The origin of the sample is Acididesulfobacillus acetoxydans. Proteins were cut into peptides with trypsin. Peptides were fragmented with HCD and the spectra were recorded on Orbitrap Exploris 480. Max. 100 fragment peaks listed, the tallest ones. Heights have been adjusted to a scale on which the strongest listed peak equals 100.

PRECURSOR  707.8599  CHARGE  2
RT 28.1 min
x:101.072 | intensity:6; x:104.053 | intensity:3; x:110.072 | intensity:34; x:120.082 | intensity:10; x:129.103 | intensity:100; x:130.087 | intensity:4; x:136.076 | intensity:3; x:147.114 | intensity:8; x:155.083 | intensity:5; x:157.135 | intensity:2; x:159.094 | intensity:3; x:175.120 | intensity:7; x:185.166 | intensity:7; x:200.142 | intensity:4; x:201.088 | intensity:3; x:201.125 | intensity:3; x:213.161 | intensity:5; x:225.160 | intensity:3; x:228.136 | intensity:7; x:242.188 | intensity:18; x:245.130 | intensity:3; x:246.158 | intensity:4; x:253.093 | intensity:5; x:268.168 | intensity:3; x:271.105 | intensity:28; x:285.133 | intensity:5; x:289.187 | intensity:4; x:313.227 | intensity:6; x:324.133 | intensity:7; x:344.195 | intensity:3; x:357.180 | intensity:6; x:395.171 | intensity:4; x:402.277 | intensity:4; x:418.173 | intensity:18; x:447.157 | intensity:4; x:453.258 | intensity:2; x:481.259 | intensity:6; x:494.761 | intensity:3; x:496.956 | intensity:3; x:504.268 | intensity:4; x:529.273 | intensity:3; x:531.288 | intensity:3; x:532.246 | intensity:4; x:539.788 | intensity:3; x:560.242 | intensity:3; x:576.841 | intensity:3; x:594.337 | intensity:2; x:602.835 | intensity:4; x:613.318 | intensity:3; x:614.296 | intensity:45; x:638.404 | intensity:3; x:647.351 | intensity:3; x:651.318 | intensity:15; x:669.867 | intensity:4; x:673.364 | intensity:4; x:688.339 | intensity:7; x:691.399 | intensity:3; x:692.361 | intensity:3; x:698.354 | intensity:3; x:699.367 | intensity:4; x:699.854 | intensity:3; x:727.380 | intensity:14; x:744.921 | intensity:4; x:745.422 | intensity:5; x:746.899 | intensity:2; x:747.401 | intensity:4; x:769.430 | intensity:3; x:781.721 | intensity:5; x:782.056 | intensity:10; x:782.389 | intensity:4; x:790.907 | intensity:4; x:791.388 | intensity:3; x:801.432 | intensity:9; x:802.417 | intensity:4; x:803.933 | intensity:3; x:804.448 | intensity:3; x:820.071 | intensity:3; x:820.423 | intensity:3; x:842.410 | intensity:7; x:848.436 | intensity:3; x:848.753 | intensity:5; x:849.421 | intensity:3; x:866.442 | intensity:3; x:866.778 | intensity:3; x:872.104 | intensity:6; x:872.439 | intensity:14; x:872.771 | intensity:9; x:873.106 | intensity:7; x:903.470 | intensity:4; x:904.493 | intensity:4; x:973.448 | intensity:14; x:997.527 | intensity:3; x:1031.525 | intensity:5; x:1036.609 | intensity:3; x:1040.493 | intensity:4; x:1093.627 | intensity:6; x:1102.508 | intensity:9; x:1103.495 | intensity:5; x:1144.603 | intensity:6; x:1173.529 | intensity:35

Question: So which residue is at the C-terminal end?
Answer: It is aspartate (D).

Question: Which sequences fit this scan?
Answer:
1. LKAEMDIPVFHD, 0.99

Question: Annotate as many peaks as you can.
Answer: y(2) at 271.105; y(3) at 418.173; y(5) at 614.296; y(6) at 727.380; y(7) at 842.410; y(8) at 973.448; y(10) at 1173.529; y(11) 2+ at 651.318; b(2) at 242.188; b(3) at 313.227; b(6) at 688.339; b(7) at 801.432; b(10) at 1144.603; y(2)-H2O at 253.093; b(2)-NH3 at 225.160; internal KA at 200.142; internal AE at 201.088; internal FH at 285.133; internal AEMD at 447.157; internal PVFH at 481.259; imm. M at 104.053; imm. H at 110.072; imm. F at 120.082

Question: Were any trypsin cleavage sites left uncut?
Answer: The enzyme failed to cut after K2, giving a count of 1.

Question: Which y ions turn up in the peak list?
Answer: y2, y3, y5, y6, y7, y8, y10 and y11.